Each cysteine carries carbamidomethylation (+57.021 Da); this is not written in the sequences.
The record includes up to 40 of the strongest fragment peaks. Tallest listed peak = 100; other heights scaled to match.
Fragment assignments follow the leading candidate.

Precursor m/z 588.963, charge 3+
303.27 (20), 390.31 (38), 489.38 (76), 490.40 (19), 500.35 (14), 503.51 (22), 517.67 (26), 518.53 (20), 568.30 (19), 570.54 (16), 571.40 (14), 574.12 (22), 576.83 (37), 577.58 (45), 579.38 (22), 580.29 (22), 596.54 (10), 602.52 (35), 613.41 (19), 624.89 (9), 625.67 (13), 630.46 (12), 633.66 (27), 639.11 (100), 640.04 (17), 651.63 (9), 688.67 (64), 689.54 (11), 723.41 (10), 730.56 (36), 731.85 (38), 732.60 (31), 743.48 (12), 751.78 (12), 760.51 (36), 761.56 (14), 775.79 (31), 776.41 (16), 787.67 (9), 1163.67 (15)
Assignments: 303.27 y3 | 390.31 y4 | 489.38 y5 | 602.52 y6 | 730.56 y7 | 503.51 y9^2+ | 576.83 y10^2+ | 633.66 y11^2+ | 500.35 b5 | 613.41 b6 | 1163.67 b10 | 639.11 b11^2+ | 688.67 b12^2+ | 731.85 b13^2+ | 743.48 b7-17 | 760.51 b14^2+ or b7 | 490.40 y5 isotope
Potential peptides: {"AENNALM[Oxidation]FQQIVSGAR": 0.99}
PTMs: oxidation on M7; Calculated mass: 1763.8625 Da; Bonds covered: 8 of 15; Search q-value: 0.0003; Protein's organism: Selaginella moellendorffii; Observed mass: 1763.867 Da

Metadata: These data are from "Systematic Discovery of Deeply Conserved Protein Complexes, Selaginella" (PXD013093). The sample is from Selaginella moellendorffii. Conditions of this sample: run type: fraction series; material: green tissue; extract: native protein extract, size exclusion chromatography; fraction: SEC fraction 30. Protein digestion was performed with trypsin. The mass spectrometer used for acquisition was Orbitrap Fusion Lumos. MS2 resolution: low (0.5 m/z tolerance).